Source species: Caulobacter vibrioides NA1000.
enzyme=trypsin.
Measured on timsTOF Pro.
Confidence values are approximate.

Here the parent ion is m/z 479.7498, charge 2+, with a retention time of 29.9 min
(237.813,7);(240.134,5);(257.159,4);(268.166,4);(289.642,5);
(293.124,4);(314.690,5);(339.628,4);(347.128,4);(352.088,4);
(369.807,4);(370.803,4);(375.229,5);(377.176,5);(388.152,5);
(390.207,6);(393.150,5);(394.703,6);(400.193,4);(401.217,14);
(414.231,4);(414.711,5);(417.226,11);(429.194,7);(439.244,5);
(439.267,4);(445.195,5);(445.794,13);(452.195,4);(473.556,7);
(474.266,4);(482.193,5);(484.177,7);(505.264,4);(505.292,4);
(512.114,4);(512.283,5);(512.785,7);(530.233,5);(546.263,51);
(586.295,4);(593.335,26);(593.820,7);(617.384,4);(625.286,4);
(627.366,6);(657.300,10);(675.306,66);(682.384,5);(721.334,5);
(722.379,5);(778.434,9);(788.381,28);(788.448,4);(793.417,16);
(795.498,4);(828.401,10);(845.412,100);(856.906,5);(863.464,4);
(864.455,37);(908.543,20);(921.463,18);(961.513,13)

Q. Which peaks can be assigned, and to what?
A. 417.226 -> y3 +QNR; 546.263 -> y4 +E; 675.306 -> y5 +E; 788.381 -> y6 +L; 394.703 -> y6^2; 845.412 -> y7 +G; 400.193 -> y3-NH3; 657.300 -> y5-H2O; 828.401 -> y7-NH3

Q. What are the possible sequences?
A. IGLEEQNR (confident, 99%)

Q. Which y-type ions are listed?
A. y3, y4, y5, y6 and y7.

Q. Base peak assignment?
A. The ion y7 accounts for m/z 845.412: the last 7 residues (GLEEQNR), charge 1+.

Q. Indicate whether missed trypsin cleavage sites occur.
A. Zero.